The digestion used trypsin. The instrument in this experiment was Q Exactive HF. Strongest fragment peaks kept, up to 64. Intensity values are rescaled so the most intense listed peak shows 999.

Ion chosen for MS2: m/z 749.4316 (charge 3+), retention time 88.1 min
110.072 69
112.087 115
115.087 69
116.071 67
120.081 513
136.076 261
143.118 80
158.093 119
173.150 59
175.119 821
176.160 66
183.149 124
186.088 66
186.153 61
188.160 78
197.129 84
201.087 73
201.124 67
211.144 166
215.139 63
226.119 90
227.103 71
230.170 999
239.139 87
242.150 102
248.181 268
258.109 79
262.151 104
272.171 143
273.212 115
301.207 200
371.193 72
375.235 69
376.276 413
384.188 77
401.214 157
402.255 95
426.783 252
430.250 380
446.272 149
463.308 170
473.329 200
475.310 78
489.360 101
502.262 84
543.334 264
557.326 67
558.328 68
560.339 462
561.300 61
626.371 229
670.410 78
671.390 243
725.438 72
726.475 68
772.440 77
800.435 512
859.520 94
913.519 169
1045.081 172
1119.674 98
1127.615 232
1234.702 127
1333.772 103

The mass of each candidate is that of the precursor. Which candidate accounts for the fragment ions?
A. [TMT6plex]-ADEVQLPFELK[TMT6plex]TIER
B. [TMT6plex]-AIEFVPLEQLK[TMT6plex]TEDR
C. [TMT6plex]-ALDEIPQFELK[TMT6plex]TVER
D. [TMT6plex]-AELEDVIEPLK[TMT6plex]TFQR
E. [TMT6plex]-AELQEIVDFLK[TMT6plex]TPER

Final answer: E, [TMT6plex]-AELQEIVDFLK[TMT6plex]TPER.

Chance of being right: 99%
Fragment matches:
  112.087 Imm-R-NH3
  120.081 Imm-F
  158.093 y1-NH3
  175.119 y1
  227.103 internal PE
  230.170 intact tag
  242.150 internal LQ
  258.109 internal QE
  273.212 a1
  301.207 b1
  371.193 internal ELQ
  384.188 y3-NH3
  401.214 y3
  402.255 a2
  430.250 b2
  502.262 y4
  543.334 b3
  560.339 y7++
  671.390 b4
  772.440 a5
  800.435 b5
  859.520 y5
  913.519 b6
  1119.674 y7
  1127.615 b8
  1234.702 y8
  1333.772 y9